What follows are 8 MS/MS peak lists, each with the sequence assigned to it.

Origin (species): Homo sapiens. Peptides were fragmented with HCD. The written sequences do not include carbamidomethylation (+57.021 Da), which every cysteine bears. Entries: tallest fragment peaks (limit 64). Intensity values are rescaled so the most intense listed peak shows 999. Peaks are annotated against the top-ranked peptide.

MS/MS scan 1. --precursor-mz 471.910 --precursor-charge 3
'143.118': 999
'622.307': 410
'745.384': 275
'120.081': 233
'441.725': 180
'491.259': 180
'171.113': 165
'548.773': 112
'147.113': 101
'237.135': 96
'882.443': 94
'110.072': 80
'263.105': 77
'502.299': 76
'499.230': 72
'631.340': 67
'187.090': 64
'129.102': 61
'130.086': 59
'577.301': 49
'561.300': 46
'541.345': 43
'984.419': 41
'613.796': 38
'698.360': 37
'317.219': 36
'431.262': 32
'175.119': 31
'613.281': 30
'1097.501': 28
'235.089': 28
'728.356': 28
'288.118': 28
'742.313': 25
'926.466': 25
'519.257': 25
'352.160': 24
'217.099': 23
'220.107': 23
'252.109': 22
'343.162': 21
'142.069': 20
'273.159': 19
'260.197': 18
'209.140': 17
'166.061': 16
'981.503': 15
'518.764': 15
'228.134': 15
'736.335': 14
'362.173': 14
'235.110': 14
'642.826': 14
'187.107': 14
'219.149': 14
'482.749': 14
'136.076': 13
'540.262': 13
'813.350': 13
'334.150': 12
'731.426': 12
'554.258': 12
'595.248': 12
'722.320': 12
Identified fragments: 147.113 is y1 +K, 260.197 is y2 +I, 317.219 is y3 +G, 431.262 is y4 +N, 502.299 is y5 +A, 631.340 is y6 +E, 745.384 is y7 +N, 882.443 is y8 +H, 441.725 is y8^2+, 981.503 is y9 +V, 491.259 is y9^2+, 548.773 is y10^2+ +D, 622.307 is y11^2+ +F, 171.113 is b2 +GL, 1097.501 is b10, 129.102 is y1-18, 130.086 is y1-17, 728.356 is y7-17, 482.749 is y9-17^2+, 540.262 is y10-17^2+, 613.796 is y11-17^2+, 143.118 is a2, 209.140 is int(VH-28), 237.135 is int(VH), 252.109 is int(HN), 352.160 is int(DVH), 362.173 is int(FDV), 499.230 is int(FDVH), 110.072 is imm(H), 120.081 is imm(F)
Ranking:
1. GLFDVHNEANGIK (confidence 99%)

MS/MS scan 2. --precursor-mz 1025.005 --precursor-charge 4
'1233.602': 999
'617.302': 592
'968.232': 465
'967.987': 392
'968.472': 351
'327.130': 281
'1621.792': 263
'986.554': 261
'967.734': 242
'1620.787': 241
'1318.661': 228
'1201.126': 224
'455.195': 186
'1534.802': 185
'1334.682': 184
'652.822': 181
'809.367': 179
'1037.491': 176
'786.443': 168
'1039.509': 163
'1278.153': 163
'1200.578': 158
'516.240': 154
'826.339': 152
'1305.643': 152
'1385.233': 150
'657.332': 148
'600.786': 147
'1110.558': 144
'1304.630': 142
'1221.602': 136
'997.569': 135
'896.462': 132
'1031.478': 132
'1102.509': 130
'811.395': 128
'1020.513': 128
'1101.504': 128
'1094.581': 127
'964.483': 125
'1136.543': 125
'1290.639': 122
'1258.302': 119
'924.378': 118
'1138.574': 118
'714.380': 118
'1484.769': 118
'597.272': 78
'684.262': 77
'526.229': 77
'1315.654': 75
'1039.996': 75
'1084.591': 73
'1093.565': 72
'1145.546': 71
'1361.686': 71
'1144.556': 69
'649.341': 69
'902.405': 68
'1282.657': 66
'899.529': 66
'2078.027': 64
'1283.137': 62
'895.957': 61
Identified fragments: 649.341 is y6, 809.367 is y7 +C, 1037.491 is y9 +LD, 1136.543 is y10 +V, 1233.602 is y11 +P, 617.302 is y11^2+, 1304.630 is y12 +A, 652.822 is y12^2+, 2078.027 is y20, 1039.509 is y20^2+, 1221.602 is y23^2+ +LNH, 1278.153 is y24^2+ +I, 1334.682 is y25^2+ +I, 1138.574 is y33^3+, 967.734 is y37^4+, 327.130 is b3 +NDP, 684.262 is b6 +PME, 826.339 is b8 +AA, 1315.654 is b26^2+, 1020.513 is p-18^4+, 455.195 is int(PPME), 526.229 is int(PPMEA), 597.272 is int(PPMEAA), 967.987 is y37^4+ iso1, 968.232 is y37^4+ iso2, 1305.643 is y12 iso1
Ranking:
1. NDPPMEAAGFTAQVIILNHPGQISAGYAPVLDCHTAHIA (confidence 90%)

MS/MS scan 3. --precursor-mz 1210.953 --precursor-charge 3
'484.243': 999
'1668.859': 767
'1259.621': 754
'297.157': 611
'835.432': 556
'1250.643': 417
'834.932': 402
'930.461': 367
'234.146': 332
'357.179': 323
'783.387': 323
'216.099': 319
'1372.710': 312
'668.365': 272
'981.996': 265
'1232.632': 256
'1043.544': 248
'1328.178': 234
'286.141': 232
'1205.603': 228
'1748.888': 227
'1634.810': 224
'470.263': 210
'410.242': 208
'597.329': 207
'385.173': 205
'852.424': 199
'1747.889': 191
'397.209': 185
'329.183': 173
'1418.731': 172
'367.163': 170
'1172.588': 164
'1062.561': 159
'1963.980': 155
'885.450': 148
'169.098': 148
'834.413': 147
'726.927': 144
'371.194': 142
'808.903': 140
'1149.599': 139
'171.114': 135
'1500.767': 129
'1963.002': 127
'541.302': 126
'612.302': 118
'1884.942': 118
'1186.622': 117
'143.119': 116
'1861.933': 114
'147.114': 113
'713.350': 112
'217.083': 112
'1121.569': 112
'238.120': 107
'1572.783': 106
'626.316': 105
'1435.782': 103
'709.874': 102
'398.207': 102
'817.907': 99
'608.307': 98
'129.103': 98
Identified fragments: 147.114 is y1 +K, 234.146 is y2 +S, 397.209 is y3 +Y, 484.243 is y4 +S, 597.329 is y5 +I, 668.365 is y6 +A, 783.387 is y7 +D, 930.461 is y8 +F, 1043.544 is y9 +L, 1172.588 is y10 +E, 1259.621 is y11 +S, 1372.710 is y12 +I, 1500.767 is y13 +Q, 1668.859 is y15 +PA, 834.932 is y15^2+, 885.450 is y16^2+ +T, 171.114 is b2 +AV, 286.141 is b3 +D, 357.179 is b4 +A, 470.263 is b5 +L, 541.302 is b6 +A, 852.424 is b9 +SSH, 1062.561 is b11 +PL, 1149.599 is b12 +S, 1250.643 is b13 +T, 1418.731 is b15 +PA, 709.874 is b15^2+, 1634.810 is b17 +SE, 817.907 is b17^2+, 1747.889 is b18 +I, 1861.933 is b19 +N, 1963.002 is b20 +T, 981.996 is b20^2+, 1186.622 is b24^2+, 129.103 is y1-18, 1572.783 is y30-17^2+, 834.413 is b9-18, 1232.632 is b13-18, 808.903 is b17-18^2+, 1121.569 is b23-17^2+, 143.119 is a2, 329.183 is a4, 169.098 is int(PA), 216.099 is int(NT), 217.083 is int(SE), 297.157 is int(PAQ), 371.194 is int(DALA), 385.173 is int(PASE), 398.207 is int(TPAQ), 410.242 is int(PAQI), 612.302 is int(PASEIN), 626.316 is int(PAQISE), 835.432 is y15^2+ iso1, 1748.888 is b18 iso1
Ranking:
1. AVDALASSHPLSTPASEINTPAQISELFDAISYSK (confidence 99%)

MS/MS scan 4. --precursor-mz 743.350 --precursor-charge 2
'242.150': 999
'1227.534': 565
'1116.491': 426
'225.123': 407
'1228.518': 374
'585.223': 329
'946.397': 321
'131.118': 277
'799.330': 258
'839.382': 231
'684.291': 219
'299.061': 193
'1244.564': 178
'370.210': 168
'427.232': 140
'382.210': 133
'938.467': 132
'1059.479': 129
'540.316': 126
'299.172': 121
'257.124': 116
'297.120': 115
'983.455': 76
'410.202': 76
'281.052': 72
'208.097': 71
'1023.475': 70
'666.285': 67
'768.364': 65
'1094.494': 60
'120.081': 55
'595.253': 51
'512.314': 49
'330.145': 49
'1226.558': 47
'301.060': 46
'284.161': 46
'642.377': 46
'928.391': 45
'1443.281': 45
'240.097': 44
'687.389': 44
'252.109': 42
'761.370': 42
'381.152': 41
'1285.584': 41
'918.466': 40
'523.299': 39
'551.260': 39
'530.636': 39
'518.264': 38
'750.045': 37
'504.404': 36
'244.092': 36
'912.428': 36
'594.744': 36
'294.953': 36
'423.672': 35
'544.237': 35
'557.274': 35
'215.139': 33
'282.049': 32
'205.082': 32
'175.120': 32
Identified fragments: 205.082 is y2 +AN[+0.9840], 585.223 is y5 +HNE, 684.291 is y6 +V, 799.330 is y7 +D, 946.397 is y8 +F, 1059.479 is y9 +L, 1116.491 is y10 +G, 1244.564 is y11 +Q, 242.150 is b2 +IQ, 370.210 is b3 +Q, 427.232 is b4 +G, 540.316 is b5 +L, 687.389 is b6 +F, 666.285 is y6-18, 928.391 is y8-18, 1226.558 is y11-18, 1227.534 is y11-17, 225.123 is b2-17, 410.202 is b4-17, 244.092 is int(NE), 252.109 is int(HN), 257.124 is int(QQ), 299.172 is int(QGL), 381.152 is int(HNE), 120.081 is imm(F)
Ranking:
1. IQQGLFDVHNEAN[+0.9840] (confidence 98%)

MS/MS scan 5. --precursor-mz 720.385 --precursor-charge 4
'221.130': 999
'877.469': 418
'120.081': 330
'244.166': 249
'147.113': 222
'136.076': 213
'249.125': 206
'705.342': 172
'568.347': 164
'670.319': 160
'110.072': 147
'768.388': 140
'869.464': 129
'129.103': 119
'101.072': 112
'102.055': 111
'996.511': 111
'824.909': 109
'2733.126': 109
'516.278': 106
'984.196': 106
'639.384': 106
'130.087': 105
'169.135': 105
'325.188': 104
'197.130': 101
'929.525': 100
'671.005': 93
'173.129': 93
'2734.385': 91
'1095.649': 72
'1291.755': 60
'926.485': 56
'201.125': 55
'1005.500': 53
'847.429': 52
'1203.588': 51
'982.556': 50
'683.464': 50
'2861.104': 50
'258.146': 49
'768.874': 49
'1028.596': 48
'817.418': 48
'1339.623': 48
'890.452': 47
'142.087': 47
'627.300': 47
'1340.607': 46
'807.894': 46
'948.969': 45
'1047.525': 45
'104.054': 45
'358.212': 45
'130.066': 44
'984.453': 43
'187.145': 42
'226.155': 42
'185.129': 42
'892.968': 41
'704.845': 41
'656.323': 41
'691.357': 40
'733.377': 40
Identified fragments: 147.113 is y1 +K, 244.166 is y2 +P, 358.212 is y3 +N, 568.347 is y5 +PL, 639.384 is y6 +A, 869.464 is y8 +TE, 982.556 is y9 +L, 1095.649 is y10 +L, 1291.755 is y12 +PV, 877.469 is y23^3+, 926.485 is y24^3+ +F, 249.125 is b2 +TF, 948.969 is b16^2+, 129.103 is y1-18, 130.087 is y1-17, 226.155 is y2-18, 996.511 is b17-18^2+, 1047.525 is b18-17^2+, 221.130 is a2, 169.135 is int(PV-28), 197.130 is int(PV), 325.188 is int(PLN), 102.055 is imm(E), 110.072 is imm(H), 120.081 is imm(F), 136.076 is imm(Y)
Ranking:
1. TFYN[+0.9840]ELRVAPEEHPVLLTEAPLNPK (confidence 90%)

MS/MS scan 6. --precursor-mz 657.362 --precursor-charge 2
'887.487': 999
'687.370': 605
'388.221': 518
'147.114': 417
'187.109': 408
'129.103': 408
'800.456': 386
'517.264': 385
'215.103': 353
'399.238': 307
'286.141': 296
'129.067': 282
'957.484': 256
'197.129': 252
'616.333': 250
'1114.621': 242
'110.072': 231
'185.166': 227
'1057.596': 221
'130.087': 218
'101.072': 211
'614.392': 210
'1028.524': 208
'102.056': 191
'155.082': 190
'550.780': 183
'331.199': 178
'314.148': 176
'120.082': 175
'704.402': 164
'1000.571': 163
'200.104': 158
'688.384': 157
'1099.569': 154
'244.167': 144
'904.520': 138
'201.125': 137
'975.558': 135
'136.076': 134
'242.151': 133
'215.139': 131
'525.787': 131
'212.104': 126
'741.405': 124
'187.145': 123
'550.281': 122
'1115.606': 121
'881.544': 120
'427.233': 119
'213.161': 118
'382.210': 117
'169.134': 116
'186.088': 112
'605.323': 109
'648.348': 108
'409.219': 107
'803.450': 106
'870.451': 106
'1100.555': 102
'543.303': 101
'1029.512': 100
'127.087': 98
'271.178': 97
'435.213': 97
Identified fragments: 147.114 is y1 +K, 331.199 is y3 +PS, 388.221 is y4 +G, 517.264 is y5 +E, 616.333 is y6 +V, 687.370 is y7 +A, 800.456 is y8 +I, 887.487 is y9 +S, 1000.571 is y10 +L, 1057.596 is y11 +G, 1114.621 is y12 +G, 129.067 is b2 +AG, 200.104 is b3 +A, 314.148 is b5 +GG, 427.233 is b6 +L, 129.103 is y1-18, 130.087 is y1-17, 409.219 is b6-18, 101.072 is a2, 399.238 is a6, 648.348 is p-18^2+, 127.087 is int(GP-28), 155.082 is int(GP), 186.088 is int(GAG), 201.125 is int(LS), 286.141 is int(VEG), 102.056 is imm(E)
Ranking:
1. AGAGGLSIAVEGPSK (confidence 99%)

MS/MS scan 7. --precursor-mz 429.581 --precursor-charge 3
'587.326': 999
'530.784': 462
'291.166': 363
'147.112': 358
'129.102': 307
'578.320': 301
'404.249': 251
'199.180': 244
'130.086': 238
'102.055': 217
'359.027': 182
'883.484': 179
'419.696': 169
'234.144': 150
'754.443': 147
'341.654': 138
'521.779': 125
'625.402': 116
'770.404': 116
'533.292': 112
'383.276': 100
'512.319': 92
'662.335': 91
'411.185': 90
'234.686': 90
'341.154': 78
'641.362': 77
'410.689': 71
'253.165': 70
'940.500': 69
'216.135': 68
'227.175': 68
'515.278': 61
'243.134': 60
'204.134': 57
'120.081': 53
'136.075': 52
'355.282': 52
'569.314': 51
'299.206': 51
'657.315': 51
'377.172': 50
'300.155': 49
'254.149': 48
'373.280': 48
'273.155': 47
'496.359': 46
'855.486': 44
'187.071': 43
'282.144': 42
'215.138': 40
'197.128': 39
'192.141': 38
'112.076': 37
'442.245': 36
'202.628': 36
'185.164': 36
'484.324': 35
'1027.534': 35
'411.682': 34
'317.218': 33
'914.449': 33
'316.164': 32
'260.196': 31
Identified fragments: 147.112 is y1 +K, 234.144 is y2 +S, 291.166 is y3 +G, 404.249 is y4 +L, 202.628 is y4^2+, 533.292 is y5 +E, 662.335 is y6 +E, 530.784 is y9^2+ +RIE, 587.326 is y10^2+ +L, 227.175 is b2 +LL, 383.276 is b3 +R, 192.141 is b3^2+, 496.359 is b4 +I, 625.402 is b5 +E, 754.443 is b6 +E, 883.484 is b7 +E, 442.245 is b7^2+, 129.102 is y1-18, 130.086 is y1-17, 216.135 is y2-18, 273.155 is y3-18, 515.278 is y5-18, 521.779 is y9-18^2+, 578.320 is y10-18^2+, 199.180 is a2, 355.282 is a3, 855.486 is a7, 215.138 is int(IE-28), 243.134 is int(IE), 282.144 is int(ELG-18), 300.155 is int(ELG), 512.319 is int(LRIE), 102.055 is imm(E)
Ranking:
1. LLRIEEELGSK (confidence 99%)

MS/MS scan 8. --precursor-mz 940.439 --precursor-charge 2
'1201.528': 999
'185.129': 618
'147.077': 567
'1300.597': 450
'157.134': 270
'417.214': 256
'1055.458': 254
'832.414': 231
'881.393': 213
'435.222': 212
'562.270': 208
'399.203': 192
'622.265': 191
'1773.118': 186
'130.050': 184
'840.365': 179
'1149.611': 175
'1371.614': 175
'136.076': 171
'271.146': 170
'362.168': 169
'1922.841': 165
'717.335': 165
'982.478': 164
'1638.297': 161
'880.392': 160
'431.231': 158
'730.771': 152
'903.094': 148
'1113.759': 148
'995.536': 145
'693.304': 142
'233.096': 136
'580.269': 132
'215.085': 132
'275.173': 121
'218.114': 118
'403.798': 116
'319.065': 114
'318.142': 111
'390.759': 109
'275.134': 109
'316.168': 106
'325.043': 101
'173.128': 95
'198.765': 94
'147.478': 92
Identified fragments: 147.077 is y1 +Q, 218.114 is y2 +A, 275.134 is y3 +G, 362.168 is y4 +S, 717.335 is y7 +HAF, 880.392 is y8 +Y, 1201.528 is y11 +SSF, 185.129 is b2 +AI, 316.168 is b3 +M, 417.214 is b4 +T, 580.269 is b5 +Y, 1300.597 is b11, 1371.614 is b12 +A, 130.050 is y1-17, 399.203 is b4-18, 562.270 is b5-18, 982.478 is b9-18, 157.134 is a2, 215.085 is int(MT-18), 233.096 is int(MT), 136.076 is imm(Y)
Ranking:
1. AIMTYVSSFYHAFSGAQ (confidence 99%)